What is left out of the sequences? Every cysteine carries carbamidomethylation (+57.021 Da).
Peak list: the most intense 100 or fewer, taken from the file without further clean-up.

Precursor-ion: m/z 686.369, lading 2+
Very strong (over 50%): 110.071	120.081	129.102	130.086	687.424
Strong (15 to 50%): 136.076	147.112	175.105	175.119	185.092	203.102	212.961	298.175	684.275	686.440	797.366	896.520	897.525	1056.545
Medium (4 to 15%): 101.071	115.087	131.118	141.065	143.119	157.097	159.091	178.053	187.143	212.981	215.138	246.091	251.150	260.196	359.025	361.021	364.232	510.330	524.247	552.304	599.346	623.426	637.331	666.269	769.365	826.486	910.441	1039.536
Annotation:
ion	m/z
y1-17	130.086
y1-18	129.102
immonium H	110.071
b2	203.102
b2-18	185.092
y1	147.112
y9	1056.545
a2	175.105
y8 isotope	897.525
b3-18	298.175
y8	896.520
int(LH)	251.150
int(LHI)	364.232
y2	260.196
int(TI-28)	187.143
int(TI)	215.138
y5	623.426
Peptide: TTICGTDLHILK (confidence 99%)
Mods: only the fixed ones; Elemental formula: C59H102N16O19S; Theoretical neutral mass: 1370.7228 Da; Matched intensity: 46%; Neutral mass: 1370.723 Da; Stretches of unproven order: G5-D7, L8-I10

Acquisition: Derived from Hyphomicrobium sp. MC8b. The sample: strain: MC8b; material: cells; medium: mineral minimal medium; time: exponential phase; genome: PRJEB40967. The protease here was trypsin. Instrument: Q Exactive HF.